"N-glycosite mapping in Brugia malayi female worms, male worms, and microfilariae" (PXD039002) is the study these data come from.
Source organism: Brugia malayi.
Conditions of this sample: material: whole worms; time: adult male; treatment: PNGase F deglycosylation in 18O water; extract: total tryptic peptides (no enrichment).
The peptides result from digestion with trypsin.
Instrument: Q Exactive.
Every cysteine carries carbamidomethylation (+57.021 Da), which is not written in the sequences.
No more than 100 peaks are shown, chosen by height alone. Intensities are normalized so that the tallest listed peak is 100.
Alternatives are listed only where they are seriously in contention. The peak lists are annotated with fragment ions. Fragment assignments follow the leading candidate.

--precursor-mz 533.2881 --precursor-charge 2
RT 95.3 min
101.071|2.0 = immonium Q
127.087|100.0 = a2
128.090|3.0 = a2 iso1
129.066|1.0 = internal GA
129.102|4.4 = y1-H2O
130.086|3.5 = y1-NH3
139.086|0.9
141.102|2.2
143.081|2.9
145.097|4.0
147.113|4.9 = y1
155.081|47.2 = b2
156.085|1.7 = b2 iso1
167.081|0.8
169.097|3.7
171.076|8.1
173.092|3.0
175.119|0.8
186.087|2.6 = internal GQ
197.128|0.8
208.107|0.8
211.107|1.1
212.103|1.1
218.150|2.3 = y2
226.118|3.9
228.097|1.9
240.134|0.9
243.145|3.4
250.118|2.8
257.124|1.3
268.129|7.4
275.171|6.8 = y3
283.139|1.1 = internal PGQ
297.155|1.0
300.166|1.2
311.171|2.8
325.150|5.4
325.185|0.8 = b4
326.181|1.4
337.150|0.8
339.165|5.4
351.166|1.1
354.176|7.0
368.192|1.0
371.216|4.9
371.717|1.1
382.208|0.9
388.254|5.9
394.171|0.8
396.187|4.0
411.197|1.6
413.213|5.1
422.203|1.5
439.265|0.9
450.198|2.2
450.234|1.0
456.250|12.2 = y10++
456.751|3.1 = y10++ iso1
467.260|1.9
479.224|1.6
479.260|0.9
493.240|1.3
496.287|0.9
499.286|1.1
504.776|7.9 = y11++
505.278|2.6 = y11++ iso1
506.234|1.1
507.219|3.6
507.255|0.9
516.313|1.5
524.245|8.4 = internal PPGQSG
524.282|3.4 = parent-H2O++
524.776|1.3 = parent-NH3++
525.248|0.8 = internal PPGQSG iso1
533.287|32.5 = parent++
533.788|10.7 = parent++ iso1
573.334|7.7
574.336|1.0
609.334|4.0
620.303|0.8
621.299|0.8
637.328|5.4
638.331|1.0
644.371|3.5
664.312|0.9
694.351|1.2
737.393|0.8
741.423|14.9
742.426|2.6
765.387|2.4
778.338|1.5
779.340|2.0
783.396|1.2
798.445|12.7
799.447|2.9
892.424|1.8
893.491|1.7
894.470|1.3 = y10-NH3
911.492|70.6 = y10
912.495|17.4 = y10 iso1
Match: GPIGPPGQSGAK
Probability correct: 90%
Chemical formula: C46H76N14O15
Calculated mass: 1064.5615 Da
Mass error: +0.2 ppm
Intensity explained: 64%
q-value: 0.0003
Observed mass: 1064.562 Da
Residues whose order the peaks leave open: I3-G4, P5-S9